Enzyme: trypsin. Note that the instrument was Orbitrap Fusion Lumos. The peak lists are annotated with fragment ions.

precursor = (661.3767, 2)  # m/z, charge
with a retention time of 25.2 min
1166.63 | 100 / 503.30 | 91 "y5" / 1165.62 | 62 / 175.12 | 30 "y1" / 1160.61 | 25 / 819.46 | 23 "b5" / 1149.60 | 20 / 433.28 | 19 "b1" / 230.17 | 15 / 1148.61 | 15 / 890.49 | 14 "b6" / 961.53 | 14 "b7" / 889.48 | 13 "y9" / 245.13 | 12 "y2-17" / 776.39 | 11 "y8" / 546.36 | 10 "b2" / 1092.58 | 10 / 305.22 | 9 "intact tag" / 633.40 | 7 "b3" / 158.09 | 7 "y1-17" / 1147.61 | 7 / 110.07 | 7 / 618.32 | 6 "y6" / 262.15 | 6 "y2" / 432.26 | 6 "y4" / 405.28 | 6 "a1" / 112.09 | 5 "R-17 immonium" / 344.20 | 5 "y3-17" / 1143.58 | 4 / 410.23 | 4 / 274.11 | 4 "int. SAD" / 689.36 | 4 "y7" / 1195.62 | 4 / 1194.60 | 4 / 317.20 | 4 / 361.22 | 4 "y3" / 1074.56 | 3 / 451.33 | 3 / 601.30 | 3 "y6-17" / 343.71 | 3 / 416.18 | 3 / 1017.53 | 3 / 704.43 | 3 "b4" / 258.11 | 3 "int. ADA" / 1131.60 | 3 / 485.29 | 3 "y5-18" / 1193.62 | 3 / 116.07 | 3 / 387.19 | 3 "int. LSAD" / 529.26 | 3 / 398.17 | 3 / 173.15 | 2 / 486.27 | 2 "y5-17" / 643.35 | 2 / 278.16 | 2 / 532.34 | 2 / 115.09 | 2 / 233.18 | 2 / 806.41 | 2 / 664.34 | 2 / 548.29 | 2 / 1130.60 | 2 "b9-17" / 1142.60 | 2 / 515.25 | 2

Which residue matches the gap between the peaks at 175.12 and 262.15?
For a gap of 87.03, the match is serine (S), with residue mass 87.03.

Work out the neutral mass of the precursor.
Mass (neutral) 1320.739 Da, computed as (m/z − 1.00728) × 2.

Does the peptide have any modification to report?
Yes, specifically a TMTpro tag on the N-terminus.

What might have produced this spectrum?
[TMTpro]-QLSADAAVSR (secure)

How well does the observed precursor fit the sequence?
Calculation gives m/z 661.3734, hence an error of +5.0 ppm.

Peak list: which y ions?
y1, y2, y3, y4, y5, y6, y7, y8 and y9.

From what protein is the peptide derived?
Protein phosphatase 1 regulatory subunit 29 (Elfn2, Q68FM6), residues 620 to 629.